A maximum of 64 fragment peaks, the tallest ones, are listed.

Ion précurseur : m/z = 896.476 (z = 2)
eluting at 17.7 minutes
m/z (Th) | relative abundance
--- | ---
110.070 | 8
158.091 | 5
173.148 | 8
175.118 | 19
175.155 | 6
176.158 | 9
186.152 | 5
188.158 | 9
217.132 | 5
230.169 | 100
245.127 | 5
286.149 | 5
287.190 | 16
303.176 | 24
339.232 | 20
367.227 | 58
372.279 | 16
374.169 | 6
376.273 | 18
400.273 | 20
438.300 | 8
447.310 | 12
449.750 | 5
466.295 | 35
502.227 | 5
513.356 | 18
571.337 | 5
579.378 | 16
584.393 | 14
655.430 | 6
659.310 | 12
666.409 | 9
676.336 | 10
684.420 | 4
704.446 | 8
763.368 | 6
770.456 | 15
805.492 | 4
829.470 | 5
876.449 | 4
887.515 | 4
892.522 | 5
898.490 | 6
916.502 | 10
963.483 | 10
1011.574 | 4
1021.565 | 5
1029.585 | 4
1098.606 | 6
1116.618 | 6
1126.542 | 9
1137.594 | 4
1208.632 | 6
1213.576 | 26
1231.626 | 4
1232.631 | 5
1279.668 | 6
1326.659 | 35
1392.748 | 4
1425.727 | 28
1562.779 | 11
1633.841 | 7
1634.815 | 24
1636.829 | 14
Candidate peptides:
* (tmt)-HVISYSLSPFEQR (99%)
PTMs: a TMT 6/10/11-plex tag on the N-terminus
Elemental formula: C79[13C]4H127N20[15N]O23
Share of listed intensity explained: 64%
Bond coverage: 10 of 12
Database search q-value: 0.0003
Residues whose order the peaks leave open: P9-E11
Fragment ions: imm(H) = 110.07, y1-NH3 = 158.09, y1 = 175.12, internal PF-CO = 217.13, tag ion = 230.17, internal PF = 245.13, y2-NH3 = 286.15, y2 = 303.18, a1 = 339.23, b1 = 367.23, internal PFE = 374.17, a2 = 438.30, b6-H2O^2+ = 449.75, b2 = 466.30, internal PFEQ = 502.23, b3 = 579.38, y5-NH3 = 659.31, b4 = 666.41, y5 = 676.34, y6 = 763.37, b5 = 829.47, y7 = 876.45, b6-H2O = 898.49, b6 = 916.50, y8 = 963.48, b7-H2O = 1011.57, b7 = 1029.59, b8-H2O = 1098.61, b8 = 1116.62, y9 = 1126.54, y10 = 1213.58, y11 = 1326.66, y12 = 1425.73
Probably co-isolated: (tmt)-GILAADESTGSIAK(tmt), 2+, precursor 896.01. Ions: y1 = 376.27, b2 = 400.27, y2 = 447.31, b3 = 513.36, b4 = 584.39, b5 = 655.43, y5 = 704.45, b6 = 770.46, y6 = 805.49, y7 = 892.52, y8 = 1021.57, b11 = 1231.63

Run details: Cleavage enzyme: trypsin. Fragmentation technique: HCD.